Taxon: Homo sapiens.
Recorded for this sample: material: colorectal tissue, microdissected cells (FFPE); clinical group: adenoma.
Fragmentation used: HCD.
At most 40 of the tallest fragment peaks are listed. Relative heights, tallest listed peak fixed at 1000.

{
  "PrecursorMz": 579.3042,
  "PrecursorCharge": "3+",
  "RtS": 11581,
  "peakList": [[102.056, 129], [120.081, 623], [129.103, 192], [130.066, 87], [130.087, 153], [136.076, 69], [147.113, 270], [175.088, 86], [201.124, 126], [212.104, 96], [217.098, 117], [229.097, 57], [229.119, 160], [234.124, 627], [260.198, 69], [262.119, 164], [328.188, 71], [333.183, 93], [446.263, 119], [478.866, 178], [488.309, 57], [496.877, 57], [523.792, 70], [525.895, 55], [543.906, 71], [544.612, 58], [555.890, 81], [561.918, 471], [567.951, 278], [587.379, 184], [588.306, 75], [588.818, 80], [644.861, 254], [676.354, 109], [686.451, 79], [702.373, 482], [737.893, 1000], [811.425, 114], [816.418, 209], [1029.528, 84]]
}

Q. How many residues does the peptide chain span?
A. Length: 15 residues.

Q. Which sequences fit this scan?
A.
1. NFADIERTITELGEK | high, 99%

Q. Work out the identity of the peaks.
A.
immonium E	102.056
immonium F	120.081
y1-H2O	129.103
y2-NH3²⁺	130.066
y1-NH3	130.087
y1	147.113
int. DI-CO	201.124
int. DI	229.119
a2	234.124
b2	262.119
y3	333.183
y4	446.263
y9²⁺	523.792
y11²⁺	644.861
y6	676.354
b12²⁺	702.373
y13²⁺	737.893
y14²⁺	811.425

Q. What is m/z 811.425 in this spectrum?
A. The ion at m/z 811.425 is y14²⁺, corresponding to the last 14 residues (FADIERTITELGEK), charge 2+.

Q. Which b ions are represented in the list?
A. b2 and b12.

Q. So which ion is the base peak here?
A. You are looking at y13²⁺ at m/z 737.893, which corresponds to the last 13 residues (ADIERTITELGEK), charge 2+.